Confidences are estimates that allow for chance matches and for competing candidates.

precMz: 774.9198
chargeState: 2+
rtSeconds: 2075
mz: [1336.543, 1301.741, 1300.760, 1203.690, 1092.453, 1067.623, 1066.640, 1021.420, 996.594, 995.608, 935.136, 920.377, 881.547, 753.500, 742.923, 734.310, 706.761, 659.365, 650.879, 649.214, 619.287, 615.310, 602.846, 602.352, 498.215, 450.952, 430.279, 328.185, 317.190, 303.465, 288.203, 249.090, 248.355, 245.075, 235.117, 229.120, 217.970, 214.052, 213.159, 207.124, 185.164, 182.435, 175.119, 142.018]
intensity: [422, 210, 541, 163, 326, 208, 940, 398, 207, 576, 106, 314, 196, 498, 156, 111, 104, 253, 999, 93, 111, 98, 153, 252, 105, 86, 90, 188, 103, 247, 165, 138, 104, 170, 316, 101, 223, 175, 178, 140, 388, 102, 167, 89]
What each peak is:
ion	m/z
y1+	175.119
y3+	317.190
y4+	430.279
y7+	753.500
y8+	881.547
y9+	995.608
y10+	1066.640
y11+	1203.690
y11++	602.352
y12+	1300.760
y12++	650.879
b2+	249.090
precursor-CH4SO++	742.923
internal PH-CO	207.124
internal PH	235.117
Call: TM(ox)PHANQPILIAAR
Estimated confidence: secure
Precursor mass error: +0.5 ppm
Bond coverage: 9 of 13
Taxon: Drosophila melanogaster

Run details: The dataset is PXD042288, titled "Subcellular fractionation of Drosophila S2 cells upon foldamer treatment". Sampled organism(s): Drosophila melanogaster. Sample conditions: material: cultured cells; medium: Schneider's Drosophila medium; time: 48 h. Proteins were cut into peptides with trypsin. The peptide ions were fragmented by HCD; the mass spectrometer was Q Exactive HF.